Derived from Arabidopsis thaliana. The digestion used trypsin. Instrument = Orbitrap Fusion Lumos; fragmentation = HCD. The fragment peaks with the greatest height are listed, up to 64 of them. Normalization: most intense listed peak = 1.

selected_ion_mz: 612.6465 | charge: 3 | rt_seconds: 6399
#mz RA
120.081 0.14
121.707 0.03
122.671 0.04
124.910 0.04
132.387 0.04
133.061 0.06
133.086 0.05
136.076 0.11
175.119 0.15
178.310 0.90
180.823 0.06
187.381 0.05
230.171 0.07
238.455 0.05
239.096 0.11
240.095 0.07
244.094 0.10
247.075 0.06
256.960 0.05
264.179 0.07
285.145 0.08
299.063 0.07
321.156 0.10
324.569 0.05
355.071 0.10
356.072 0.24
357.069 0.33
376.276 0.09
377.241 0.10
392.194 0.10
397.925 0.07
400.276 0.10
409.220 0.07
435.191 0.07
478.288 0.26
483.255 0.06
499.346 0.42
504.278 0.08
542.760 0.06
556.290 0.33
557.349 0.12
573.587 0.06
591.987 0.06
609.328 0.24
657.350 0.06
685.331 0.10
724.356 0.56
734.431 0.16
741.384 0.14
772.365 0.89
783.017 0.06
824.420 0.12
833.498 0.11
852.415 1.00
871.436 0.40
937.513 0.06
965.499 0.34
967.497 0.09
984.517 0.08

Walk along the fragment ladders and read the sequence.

The precursor sits at m/z 612.6465 with charge 3+, so the neutral mass is 1834.918 Da.

y series, read from the C-terminus, starting from water plus a proton (19.018):
y1 175.119: +156.101 = R
y3 409.220: +234.101 = possibly A + Y, or F + S, or H + P
y4 556.290: +147.070 = F
y5 685.331: +129.041 = E
y6 772.365: +87.034 = S
y7 871.436: +99.071 = V
y8 984.517: +113.081 = L/I
Intact peptide (MH+) less the final y ion: 851.41 = an unread stretch

b series, reading in from the N-terminus, initial value a proton (1.007):
b1 377.241: +376.234 = F with the terminal +229.16
b2 478.288: +101.047 = T
b3 609.328: +131.040 = M
b4 724.356: +115.028 = D
b5 852.415: +128.059 = Q
b6 965.499: +113.084 = L/I

From these steps alone: [TMT6plex]-FTMDQLVSEF(234.101 Da)R. L is written for L/I.

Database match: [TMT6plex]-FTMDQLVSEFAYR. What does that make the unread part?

AY weighs 234.100, for the gap of 234.101.
Whole peptide: calculated 1834.913 Da, measured 1834.918.

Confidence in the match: high
What each peak is:
- 175.119: y1
- 409.220: y3
- 556.290: y4
- 685.331: y5
- 772.365: y6
- 871.436: y7
- 984.517: y8
- 377.241: b1
- 478.288: b2
- 609.328: b3
- 724.356: b4
- 852.415: b5
- 965.499: b6
- 321.156: y2-NH3
- 392.194: y3-NH3
- 967.497: y8-NH3
- 824.420: a5
- 244.094: DQ internal
- 247.075: MD internal
- 435.191: SEFA internal
- 120.081: immonium F
- 136.076: immonium Y
- 230.171: whole tag